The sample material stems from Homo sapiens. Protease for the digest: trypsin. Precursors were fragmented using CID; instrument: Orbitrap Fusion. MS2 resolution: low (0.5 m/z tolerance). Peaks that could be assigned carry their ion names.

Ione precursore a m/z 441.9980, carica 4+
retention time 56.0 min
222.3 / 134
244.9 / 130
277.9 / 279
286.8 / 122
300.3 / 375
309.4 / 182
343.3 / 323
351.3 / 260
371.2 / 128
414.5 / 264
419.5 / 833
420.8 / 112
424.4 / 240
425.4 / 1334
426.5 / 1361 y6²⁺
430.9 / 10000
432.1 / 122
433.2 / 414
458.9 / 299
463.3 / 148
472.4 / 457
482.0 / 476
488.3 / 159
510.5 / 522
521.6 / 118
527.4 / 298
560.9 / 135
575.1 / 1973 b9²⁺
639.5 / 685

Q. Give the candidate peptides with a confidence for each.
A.
1) [TMT6plex]-GQGQSVQM[Oxidation]SGAIK[TMT6plex] 0.95